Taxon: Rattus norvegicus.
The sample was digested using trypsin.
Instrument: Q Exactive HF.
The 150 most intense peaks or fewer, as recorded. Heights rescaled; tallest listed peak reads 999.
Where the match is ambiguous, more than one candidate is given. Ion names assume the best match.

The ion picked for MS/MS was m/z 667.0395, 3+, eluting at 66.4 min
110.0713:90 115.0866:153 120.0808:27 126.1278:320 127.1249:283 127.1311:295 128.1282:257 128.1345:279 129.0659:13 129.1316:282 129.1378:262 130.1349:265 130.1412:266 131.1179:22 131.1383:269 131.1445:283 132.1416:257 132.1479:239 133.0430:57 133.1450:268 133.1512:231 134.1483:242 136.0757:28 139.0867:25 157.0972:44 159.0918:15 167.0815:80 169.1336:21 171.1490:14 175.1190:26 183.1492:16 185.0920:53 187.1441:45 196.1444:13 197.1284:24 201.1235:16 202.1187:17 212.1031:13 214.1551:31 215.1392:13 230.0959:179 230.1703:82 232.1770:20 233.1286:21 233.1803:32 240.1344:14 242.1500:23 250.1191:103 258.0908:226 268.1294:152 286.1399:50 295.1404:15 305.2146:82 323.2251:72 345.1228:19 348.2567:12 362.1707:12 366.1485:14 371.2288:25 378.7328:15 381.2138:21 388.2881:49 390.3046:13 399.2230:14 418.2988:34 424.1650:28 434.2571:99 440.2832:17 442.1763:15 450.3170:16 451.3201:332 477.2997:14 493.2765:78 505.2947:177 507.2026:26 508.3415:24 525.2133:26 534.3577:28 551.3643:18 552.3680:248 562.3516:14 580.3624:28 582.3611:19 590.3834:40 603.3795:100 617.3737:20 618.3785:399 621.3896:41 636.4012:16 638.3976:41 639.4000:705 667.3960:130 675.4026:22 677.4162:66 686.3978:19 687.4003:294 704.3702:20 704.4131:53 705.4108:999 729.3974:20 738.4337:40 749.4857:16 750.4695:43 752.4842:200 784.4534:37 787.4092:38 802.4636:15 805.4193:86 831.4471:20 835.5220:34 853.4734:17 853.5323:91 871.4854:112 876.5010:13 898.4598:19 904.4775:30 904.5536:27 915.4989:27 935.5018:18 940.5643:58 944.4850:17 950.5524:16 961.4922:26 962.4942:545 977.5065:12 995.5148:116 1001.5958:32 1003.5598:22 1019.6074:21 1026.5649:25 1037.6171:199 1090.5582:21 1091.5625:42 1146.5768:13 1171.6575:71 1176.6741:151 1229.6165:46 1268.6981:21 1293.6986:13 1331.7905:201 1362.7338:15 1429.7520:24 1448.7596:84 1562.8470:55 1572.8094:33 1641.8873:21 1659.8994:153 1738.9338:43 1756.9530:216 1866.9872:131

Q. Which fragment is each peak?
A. 451.32: y1 +K(+304.21), 552.37: y2 +T, 639.40: y3 +S, 752.48: y4 +I, 853.53: y5 +T, 940.56: y6 +S, 1037.62: y7 +P, 434.26: b1 +(+304.21)-E, 505.29: b2 +A, 618.38: b3 +L, 705.41: b4 +S, 802.46: b5 +P, 962.49: b6 +C(+57.02), 1146.58: b8 +PS, 534.36: y2-18, 621.39: y3-18, 835.52: y5-18, 1019.61: y7-18, 687.40: b4-18, 784.45: b5-18, 944.49: b6-18, 1229.62: b9-18, 477.30: a2, 590.38: a3, 677.42: a4, 157.10: internal SP-28, 167.08: internal SP-18, 185.09: internal SP, 187.14: internal TI-28, 197.13: internal TI-18, 201.12: internal LS, 215.14: internal TI, 230.10: internal PC(+57.02)-28, 258.09: internal PC(+57.02), 268.13: internal PST-18, 286.14: internal PST, 345.12: internal SPC(+57.02), 399.22: internal PSTI, 442.18: internal SPC(+57.02)P, 133.04: imm(C(cam)), 305.21: whole tag, 126.13: tag reporter, 127.12: tag reporter, 127.13: tag reporter, 128.13: tag reporter, 128.13: tag reporter, 129.13: tag reporter, 129.14: tag reporter, 130.13: tag reporter, 130.14: tag reporter, 131.14: tag reporter, 131.14: tag reporter, 132.14: tag reporter, 132.15: tag reporter, 133.15: tag reporter, 133.15: tag reporter, 134.15: tag reporter

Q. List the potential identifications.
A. (+304.21)-EALSPC(+57.02)PSTISTK(+304.21)
Reliability: 99%

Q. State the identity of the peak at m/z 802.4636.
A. The signal at m/z 802.4636 corresponds to b5, namely the first 5 residues (EALSP), charge 1+.

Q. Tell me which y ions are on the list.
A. y1, y2, y3, y4, y5, y6 and y7.